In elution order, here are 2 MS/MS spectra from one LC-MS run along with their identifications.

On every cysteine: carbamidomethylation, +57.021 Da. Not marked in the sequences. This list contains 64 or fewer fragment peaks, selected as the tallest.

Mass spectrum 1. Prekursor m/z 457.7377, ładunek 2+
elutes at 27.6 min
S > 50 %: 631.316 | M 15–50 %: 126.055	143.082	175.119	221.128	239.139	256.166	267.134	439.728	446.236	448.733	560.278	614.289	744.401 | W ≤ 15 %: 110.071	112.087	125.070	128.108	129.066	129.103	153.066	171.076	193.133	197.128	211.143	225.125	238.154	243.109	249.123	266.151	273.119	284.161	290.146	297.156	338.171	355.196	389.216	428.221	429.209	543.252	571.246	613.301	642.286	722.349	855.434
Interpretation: [Acetyl]-QLANGVDR (prob. 0.99)
Matched peaks: 112.087 -> imm(R-NH3) | 143.082 -> a1 | 171.076 -> b1 | 175.119 -> y1 | 243.109 -> int(ANG) | 256.166 -> a2 | 266.151 -> b2-H2O | 267.134 -> b2-NH3 | 273.119 -> y2-NH3 | 284.161 -> b2 | 290.146 -> y2 | 338.171 -> b3-NH3 | 355.196 -> b3 | 389.216 -> y3 | 428.221 -> y4-H2O | 429.209 -> y4-NH3 | 446.236 -> y4 | 448.733 -> prec-H2O++ | 543.252 -> y5-NH3 | 560.278 -> y5 | 613.301 -> y6-H2O | 614.289 -> y6-NH3 | 631.316 -> y6 | 722.349 -> b7-H2O | 744.401 -> y7

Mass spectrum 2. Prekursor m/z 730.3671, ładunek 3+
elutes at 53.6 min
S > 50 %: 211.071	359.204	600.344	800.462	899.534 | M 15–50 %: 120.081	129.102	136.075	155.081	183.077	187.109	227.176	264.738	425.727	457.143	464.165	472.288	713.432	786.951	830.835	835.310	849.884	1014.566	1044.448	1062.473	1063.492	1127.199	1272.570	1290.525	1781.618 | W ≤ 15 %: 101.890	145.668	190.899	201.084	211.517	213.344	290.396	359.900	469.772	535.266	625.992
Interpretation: [Acetyl]-DAPDHQELNLDVSLQLPSR (prob. 0.90)
Matched peaks: 187.109 -> int(VS) | 201.084 -> a2 | 211.071 -> b2-H2O | 359.204 -> y3 | 472.288 -> y4 | 600.344 -> y5 | 713.432 -> y6 | 800.462 -> y7 | 835.310 -> b7 | 899.534 -> y8 | 1014.566 -> y9 | 1044.448 -> b9-H2O | 1272.570 -> b11-H2O

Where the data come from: Sampled organism(s): Homo sapiens. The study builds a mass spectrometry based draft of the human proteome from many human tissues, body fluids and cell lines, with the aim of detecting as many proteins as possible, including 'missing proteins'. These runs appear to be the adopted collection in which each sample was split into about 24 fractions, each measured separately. Proteolysis: trypsin. Peptides were fragmented with HCD.